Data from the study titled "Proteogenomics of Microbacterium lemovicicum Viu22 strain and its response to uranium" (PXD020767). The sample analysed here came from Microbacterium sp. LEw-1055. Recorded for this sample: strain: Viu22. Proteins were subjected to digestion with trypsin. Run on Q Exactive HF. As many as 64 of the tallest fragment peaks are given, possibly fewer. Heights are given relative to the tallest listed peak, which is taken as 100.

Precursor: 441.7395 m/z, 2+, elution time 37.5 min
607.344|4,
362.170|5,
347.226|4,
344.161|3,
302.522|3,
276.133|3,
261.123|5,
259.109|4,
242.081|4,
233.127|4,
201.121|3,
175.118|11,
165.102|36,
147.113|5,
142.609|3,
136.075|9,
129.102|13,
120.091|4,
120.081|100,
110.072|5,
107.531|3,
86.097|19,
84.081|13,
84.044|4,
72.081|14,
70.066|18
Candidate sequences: {"FQPYTVK": "medium"}
Neutral mass: 881.464 Da
Labelled peaks:
- 70.066: P immonium
- 72.081: V immonium
- 84.044: Q-NH3 immonium
- 84.081: K-NH3 immonium
- 120.081: F immonium
- 129.102: y1-H2O
- 136.075: Y immonium
- 147.113: y1
- 233.127: internal-PY-CO
- 259.109: b2-NH3
- 261.123: internal-PY
- 276.133: b2
- 344.161: internal-PYT-H2O
- 347.226: y3
- 362.170: internal-PYT
- 607.344: y5